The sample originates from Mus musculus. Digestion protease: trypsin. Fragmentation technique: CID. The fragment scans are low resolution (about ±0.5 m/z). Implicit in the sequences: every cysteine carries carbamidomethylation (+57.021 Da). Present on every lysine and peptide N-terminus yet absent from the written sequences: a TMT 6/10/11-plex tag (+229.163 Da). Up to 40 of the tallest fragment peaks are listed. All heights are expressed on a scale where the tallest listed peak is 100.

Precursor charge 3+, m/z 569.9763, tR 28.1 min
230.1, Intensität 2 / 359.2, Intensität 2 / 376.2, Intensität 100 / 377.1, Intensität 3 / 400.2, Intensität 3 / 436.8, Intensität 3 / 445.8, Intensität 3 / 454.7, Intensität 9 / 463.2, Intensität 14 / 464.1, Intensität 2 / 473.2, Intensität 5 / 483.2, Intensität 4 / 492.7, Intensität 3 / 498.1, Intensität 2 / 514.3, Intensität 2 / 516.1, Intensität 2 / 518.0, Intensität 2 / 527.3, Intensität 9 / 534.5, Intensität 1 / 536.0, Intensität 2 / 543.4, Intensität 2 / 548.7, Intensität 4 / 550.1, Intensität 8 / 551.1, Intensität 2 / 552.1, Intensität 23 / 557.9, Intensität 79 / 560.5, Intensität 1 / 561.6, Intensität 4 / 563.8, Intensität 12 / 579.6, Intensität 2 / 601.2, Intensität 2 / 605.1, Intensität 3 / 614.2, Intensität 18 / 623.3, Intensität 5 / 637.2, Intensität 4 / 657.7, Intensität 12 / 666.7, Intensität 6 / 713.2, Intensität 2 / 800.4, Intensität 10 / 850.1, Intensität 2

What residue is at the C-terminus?
K, lysine.

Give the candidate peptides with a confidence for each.
AVPSESPSSSSSK, probability 0.99

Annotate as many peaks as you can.
- y1 +K, 376.2
- y2 +S, 463.2
- y3 +S, 550.1
- y4 +S, 637.2
- y7++ +PSS, 454.7
- b2 +AV, 400.2
- b6, 800.4
- b8++ +PS, 492.7
- b11++ +SSS, 623.3
- b12++ +S, 666.7
- y1-NH3, 359.2
- b9-H2O++, 527.3
- b11-H2O++, 614.2
- b12-H2O++, 657.7
- p-H2O+++, 563.8
- y1 isotope, 377.1
- y2 isotope, 464.1
- y3 isotope, 551.1

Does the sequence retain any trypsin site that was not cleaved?
None were missed.

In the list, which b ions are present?
b2, b6, b8, b11 and b12.

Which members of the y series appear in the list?
y1, y2, y3, y4 and y7.

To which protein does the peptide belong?
General transcription factor IIE subunit 2 (Gtf2e2, Q9D902), residues 26 to 38.